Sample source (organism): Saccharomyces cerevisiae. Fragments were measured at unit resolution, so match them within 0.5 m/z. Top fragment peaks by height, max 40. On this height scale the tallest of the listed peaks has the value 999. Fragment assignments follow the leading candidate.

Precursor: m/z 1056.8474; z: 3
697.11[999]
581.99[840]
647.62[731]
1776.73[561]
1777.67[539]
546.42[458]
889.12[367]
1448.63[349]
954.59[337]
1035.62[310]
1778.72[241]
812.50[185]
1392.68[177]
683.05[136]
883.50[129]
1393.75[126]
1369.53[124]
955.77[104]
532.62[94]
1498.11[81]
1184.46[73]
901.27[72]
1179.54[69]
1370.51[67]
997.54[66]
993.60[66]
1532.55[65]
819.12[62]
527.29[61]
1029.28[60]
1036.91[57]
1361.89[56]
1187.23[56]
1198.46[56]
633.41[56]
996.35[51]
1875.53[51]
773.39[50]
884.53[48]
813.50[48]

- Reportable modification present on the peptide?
  Yes, specifically a TMT 6/10/11-plex tag on the N-terminus and carbamidomethylation on C21.

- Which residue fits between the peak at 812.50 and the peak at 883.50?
  The interval measures 71.00 and matches alanine (A), residue mass 71.04.

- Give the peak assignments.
  996.35,y8
1184.46,y10 +GM
1369.53,y12 +GQ
1532.55,y13 +Y
1776.73,y15 +PF
889.12,y15++
527.29,b3 +(tmt)-AIL
812.50,b6 +LGD
883.50,b7 +A
954.59,b8 +A
546.42,b9++ +H
581.99,b10++ +A
647.62,b11++ +M
1392.68,b12 +V
697.11,b12++
819.12,b14++ +PF
1448.63,b25++
1498.11,b26++ +V
813.50,b6 isotope
884.53,b7 isotope
955.77,b8 isotope
1370.51,y12 isotope
1393.75,b12 isotope
1777.67,y15 isotope

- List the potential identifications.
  {"(tmt)-AILLGDAAHAMVPFYGQGMNC(cam)GFEDVR": 0.99}

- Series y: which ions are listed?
  y8, y10, y12, y13 and y15.

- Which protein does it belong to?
  Kynurenine 3-monooxygenase (BNA4, P38169), residues 309 to 335.